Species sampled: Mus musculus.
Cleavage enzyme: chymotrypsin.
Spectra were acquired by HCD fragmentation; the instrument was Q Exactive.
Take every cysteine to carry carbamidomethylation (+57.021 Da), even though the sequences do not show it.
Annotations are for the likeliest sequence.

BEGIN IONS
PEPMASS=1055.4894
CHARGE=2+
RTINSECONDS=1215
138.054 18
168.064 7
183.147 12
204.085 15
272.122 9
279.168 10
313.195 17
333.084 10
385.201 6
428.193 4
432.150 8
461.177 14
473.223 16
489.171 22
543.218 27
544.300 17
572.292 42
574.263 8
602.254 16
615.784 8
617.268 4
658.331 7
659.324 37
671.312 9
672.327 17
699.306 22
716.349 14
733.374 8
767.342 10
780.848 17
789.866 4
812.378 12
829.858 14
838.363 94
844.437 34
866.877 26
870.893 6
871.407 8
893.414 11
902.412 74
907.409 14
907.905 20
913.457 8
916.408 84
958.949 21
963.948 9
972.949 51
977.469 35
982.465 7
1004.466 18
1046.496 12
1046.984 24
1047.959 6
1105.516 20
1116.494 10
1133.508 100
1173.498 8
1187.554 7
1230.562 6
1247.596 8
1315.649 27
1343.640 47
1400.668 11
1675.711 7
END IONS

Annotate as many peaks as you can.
{"279.168": "y2 +LF", "977.469": "y9", "313.195": "b3 +RGV", "473.223": "b4 +C", "572.292": "b5 +V", "659.324": "b6 +S", "716.349": "b7 +G", "844.437": "b8 +K", "1004.466": "b9 +C", "1133.508": "b10 +E", "1230.562": "b11 +P", "615.784": "b11^2", "1343.640": "b12 +I", "672.327": "b12^2", "1400.668": "b13 +G", "780.848": "b14^2 +C", "1675.711": "b15 +D", "838.363": "b15^2", "866.877": "b16^2 +G", "916.408": "b17^2 +V", "972.949": "b18^2 +L", "829.858": "b15-NH3^2", "907.409": "b17-H2O^2", "963.948": "b18-H2O^2", "544.300": "a5", "1105.516": "a10", "1315.649": "a12", "1046.984": "p-NH3^2", "272.122": "int DGV", "333.084": "int GCD", "428.193": "int PIGC", "432.150": "int CDGV", "543.218": "int PIGCD", "907.905": "b17-H2O^2+i"}

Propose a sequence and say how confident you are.
RGVCVSGKCEPIGCDGVLF [99%]

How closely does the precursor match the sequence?
The error is -7.7 ppm relative to the theoretical m/z of 1055.4976.

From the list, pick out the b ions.
b3, b4, b5, b6, b7, b8, b9, b10, b11, b12, b13, b14, b15, b16, b17 and b18.